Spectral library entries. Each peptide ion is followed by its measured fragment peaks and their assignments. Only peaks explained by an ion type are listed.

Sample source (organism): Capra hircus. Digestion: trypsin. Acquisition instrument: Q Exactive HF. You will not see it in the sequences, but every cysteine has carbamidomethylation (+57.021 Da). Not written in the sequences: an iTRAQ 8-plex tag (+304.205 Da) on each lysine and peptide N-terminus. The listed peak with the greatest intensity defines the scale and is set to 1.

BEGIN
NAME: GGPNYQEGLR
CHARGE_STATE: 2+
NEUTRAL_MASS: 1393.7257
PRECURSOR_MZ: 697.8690
       mz INTENSITY assignment
  101.071     0.026 immonium Q
  112.087     0.045 immonium R-NH3
  136.076     0.104 immonium Y
  158.093     0.104    y1-NH3
  175.119     0.301        y1
  212.103     0.092 PN internal
  258.108     0.027 QE internal
  271.176     0.028    y2-NH3
  328.199     0.037    y3-NH3
  345.225     0.243        y3
  362.230     0.207        b1
  375.167     0.047 PNY internal
  391.258     0.033        a2
  419.252     0.143        b2
  474.267     0.054        y4
  585.300     0.044    y5-NH3
  602.331     0.062        y5
  630.349     0.150        b4
  765.401     0.126        y6
  793.412     0.061        b5
  862.411     0.051    y7-NH3
  879.429     0.034        y7
  921.476     0.049        b6
  959.452     0.023    y8-NH3
  976.486     0.124        y8
 1016.479     0.025    y9-NH3
 1033.508     0.166        y9
 1050.513     0.030        b7
 1090.528     1.000    b8-NH3
 1107.529     0.037        b8
END
Estimated confidence: 99%

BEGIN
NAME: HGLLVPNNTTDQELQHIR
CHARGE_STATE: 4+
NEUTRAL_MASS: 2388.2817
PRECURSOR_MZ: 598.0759
       mz INTENSITY assignment
  101.071     0.058 immonium Q
  102.055     0.030 immonium E
  110.071     0.333 immonium H
  143.118     0.032 GL-CO internal
  171.112     0.027 GL internal
  175.119     0.210        y1
  184.108     0.061 PN-CO internal
  212.103     0.262 PN internal
  216.098     0.026 NT internal
  221.637     0.460     b1 2+
  229.093     0.051 NN internal
  250.148     1.000     b2 2+
  284.196     0.030 GLL internal
  288.203     0.103        y2
  306.690     0.745     b3 2+
  326.145     0.113 PNN internal
  363.232     0.297     b4 2+
  379.208     0.034 LQH internal
  408.237     0.070    y3-NH3
  412.766     0.064     b5 2+
  414.271     0.054        a1
  425.262     0.194        y3
  427.193     0.029 PNNT internal
  442.267     0.138        b1
  453.743     0.031 y7-NH3 2+
  499.289     0.297        b2
  536.295     0.049    y4-NH3
  553.321     0.176        y4
  584.379     0.074        a3
  612.374     0.303        b3
  643.269     0.030 PNNTTD internal
  666.404     0.187        y5
  697.462     0.040        a4
  725.457     0.242        b4
  777.440     0.025    y6-H2O
  795.446     0.137        y6
  824.528     0.124        b5
  906.479     0.108    y7-NH3
  923.505     0.172        y7
 1038.532     0.139        y8
 1139.580     0.137        y9
 1240.632     0.057       y10
 1354.672     0.036       y11
END
Estimated confidence: 99%

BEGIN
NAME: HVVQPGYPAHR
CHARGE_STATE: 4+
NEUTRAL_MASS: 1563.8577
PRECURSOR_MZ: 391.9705
       mz INTENSITY assignment
  101.071     0.141 immonium Q
  110.071     0.974 immonium H
  136.076     1.000 immonium Y
  175.120     0.377        y1
  221.637     0.423     b1 2+
  271.173     0.275     b2 2+
  312.175     0.132        y2
  383.213     0.251        y3
  384.734     0.288     b4 2+
  442.269     0.442        b1
  480.266     0.495        y4
  541.336     0.301        b2
  640.402     0.166        b3
END
Estimated confidence: 99%